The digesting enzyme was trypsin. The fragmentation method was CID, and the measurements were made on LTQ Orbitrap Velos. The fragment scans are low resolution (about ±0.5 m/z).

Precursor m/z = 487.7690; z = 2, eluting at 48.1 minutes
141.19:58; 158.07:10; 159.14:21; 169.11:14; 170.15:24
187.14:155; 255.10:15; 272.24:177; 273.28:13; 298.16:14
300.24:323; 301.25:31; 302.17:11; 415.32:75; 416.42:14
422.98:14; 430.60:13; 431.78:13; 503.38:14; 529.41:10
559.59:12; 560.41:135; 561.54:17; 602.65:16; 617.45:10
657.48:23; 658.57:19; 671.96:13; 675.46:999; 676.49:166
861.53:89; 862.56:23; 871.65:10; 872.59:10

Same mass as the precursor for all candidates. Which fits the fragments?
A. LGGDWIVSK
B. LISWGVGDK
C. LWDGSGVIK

The answer is C, LWDGSGVIK. The b and y ions that match come to 2 for A, 1 for B and 7 for C.

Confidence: 0.99
Identified fragments:
y6: 560.41
y7: 675.46
y8: 861.53
b2: 300.24
b3: 415.32
y7-H2O: 657.48
a2: 272.24
immonium W: 159.14
y6+i: 561.54
y7+i: 676.49
y8+i: 862.56